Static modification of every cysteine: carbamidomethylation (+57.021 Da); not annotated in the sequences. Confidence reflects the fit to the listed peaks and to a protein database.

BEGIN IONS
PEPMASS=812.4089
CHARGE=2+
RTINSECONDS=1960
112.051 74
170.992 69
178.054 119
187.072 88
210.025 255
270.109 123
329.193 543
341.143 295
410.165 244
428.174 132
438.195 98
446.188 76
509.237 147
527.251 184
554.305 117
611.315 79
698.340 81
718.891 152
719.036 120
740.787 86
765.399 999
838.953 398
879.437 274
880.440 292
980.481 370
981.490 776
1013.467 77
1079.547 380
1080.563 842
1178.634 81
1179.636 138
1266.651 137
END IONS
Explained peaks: 187.072 -> b2; 270.109 -> b3-H2O; 329.193 -> y3; 341.143 -> b4-H2O; 428.174 -> b5-H2O; 446.188 -> b5; 527.251 -> b6-H2O; 554.305 -> y6; 611.315 -> y7; 765.399 -> y9; 879.437 -> y10; 880.440 -> y10 M+1; 980.481 -> y11; 1079.547 -> y12; 1178.634 -> y13
Top candidate: DATASVVTNPGGPGAPGR
Match confidence: 99%
Modifications: none | Calculated monoisotopic mass: 1622.8012 Da | Mass error: +1.2 ppm | Source protein: Peptidase (RAM_47415, A0A9R0P7U6) | Location: 105-122 | Taxon: Amycolatopsis mediterranei | Precursor neutral mass: 1622.803 Da | Stretches of unproven order: D1-A2, T3-S5, P10-G11, P13-A15, P16-R18

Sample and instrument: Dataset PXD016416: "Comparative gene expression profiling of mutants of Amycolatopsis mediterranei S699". Sample source (organism): Amycolatopsis mediterranei S699. Enzyme: trypsin. Tandem mass spectra were obtained on Q Exactive.